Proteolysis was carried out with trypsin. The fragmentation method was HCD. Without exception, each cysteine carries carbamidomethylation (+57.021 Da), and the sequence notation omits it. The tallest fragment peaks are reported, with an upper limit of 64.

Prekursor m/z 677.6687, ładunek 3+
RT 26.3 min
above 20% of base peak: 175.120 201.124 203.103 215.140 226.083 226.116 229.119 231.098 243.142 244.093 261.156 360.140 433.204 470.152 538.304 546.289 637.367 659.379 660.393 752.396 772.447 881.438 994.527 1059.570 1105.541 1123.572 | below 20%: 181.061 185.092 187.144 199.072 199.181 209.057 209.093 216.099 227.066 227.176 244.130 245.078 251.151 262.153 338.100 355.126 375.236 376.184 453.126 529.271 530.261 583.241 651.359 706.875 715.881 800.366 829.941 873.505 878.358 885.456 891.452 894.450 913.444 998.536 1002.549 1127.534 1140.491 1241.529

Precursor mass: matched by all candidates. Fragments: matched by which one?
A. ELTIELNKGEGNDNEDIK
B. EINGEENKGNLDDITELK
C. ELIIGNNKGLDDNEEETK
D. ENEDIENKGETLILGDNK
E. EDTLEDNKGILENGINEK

D, sequence ENEDIENKGETLILGDNK.

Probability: 0.99
Fragment annotation:
- 187.144: TL-CO internal
- 199.181: LI-CO internal
- 201.124: DI-CO internal
- 203.103: ET-CO internal
- 215.140: TL internal
- 216.099: a2
- 226.083: b2-H2O
- 227.066: b2-NH3
- 227.176: LI internal
- 229.119: DI internal
- 231.098: ET internal
- 244.093: b2
- 244.130: y2-NH3
- 245.078: ED internal
- 261.156: y2
- 355.126: b3-H2O
- 376.184: y3
- 433.204: y4
- 470.152: b4-H2O
- 546.289: y5
- 583.241: b5-H2O
- 651.359: y12++
- 659.379: y6
- 706.875: y13-H2O++
- 715.881: y13++
- 829.941: y15++
- 873.505: y8
- 885.456: y16-H2O++
- 894.450: y16++
- 1002.549: y9
- 1059.570: y10
- 1140.491: b10-H2O
- 1241.529: b11-H2O